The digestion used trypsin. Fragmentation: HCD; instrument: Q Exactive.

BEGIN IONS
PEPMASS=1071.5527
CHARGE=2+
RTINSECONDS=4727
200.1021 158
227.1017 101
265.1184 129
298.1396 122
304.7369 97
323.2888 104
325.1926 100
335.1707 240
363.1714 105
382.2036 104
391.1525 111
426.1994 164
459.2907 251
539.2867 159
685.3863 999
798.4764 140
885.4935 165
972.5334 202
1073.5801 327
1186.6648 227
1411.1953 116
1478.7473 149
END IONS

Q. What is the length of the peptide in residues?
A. Length: 20 residues.

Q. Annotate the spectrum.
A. [(459.2907, "y4"), (685.3863, "y6"), (798.4764, "y7"), (885.4935, "y8"), (972.5334, "y9"), (1073.5801, "y10"), (1186.6648, "y11"), (200.1021, "b3"), (227.1017, "int PE"), (265.1184, "int YT"), (298.1396, "int PEA"), (426.1994, "int PEAQ")]

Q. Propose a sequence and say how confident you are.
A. AAGYTSIEYITSSLPEAQLK
Conf.: firm, 99%
Alternatives: n/a

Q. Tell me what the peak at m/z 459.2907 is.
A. The peak at m/z 459.2907 is y4: the last 4 residues (AQLK), charge 1+.